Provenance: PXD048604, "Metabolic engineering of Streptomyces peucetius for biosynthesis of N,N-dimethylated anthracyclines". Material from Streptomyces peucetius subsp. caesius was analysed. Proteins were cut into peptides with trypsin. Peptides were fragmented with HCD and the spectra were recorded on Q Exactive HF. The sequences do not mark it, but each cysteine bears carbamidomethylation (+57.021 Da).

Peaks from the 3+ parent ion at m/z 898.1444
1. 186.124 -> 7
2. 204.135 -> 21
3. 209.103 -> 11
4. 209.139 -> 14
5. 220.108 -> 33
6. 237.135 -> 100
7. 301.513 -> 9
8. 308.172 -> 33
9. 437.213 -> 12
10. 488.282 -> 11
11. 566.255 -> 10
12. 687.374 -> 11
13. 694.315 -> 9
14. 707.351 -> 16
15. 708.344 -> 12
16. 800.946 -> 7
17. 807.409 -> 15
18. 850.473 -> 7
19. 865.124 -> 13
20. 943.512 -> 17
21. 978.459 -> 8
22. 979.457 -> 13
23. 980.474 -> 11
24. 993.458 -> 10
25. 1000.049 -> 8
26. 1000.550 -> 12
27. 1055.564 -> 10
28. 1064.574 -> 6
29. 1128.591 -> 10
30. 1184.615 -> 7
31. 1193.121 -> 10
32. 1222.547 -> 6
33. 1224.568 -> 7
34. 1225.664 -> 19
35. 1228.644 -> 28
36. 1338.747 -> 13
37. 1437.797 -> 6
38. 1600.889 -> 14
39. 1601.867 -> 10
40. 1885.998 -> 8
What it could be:
1. VHAEEQLGEVYVLGIRPDAQGGGLGK | very strong, 99%
Modifications: none; Elemental formula: C118H190N34O38; Monoisotopic mass: 2691.3980 Da; Precursor mass error: +5.0 ppm; Matched intensity: 75%; Bonds covered: 15 of 25; Protein match: Mycothiol acetyltransferase (mshD, A0ABY6I7P0); Protein's organism: Streptomyces peucetius; Order not fixed by the main ion series: V1-H2, G8-E9, G14-I15, R16-D18, A19-Q20, G21-L24, G25-K26
What each peak is: 204.135 = y2 | 488.282 = y6 | 687.374 = y8 | 1055.564 = y11 | 1225.664 = y13 | 1338.747 = y14 | 1437.797 = y15 | 1600.889 = y16 | 800.946 = y16²⁺ | 850.473 = y17²⁺ | 1885.998 = y19 | 943.512 = y19²⁺ | 1000.049 = y20²⁺ | 1128.591 = y22²⁺ | 1193.121 = y23²⁺ | 1228.644 = y24²⁺ | 237.135 = b2 | 308.172 = b3 | 437.213 = b4 | 566.255 = b5 | 694.315 = b6 | 807.409 = b7 | 993.458 = b9 | 186.124 = y2-H2O | 1184.615 = y23-NH3²⁺ | 209.139 = a2 | 209.103 = internal HA | 1000.550 = y20²⁺ 13C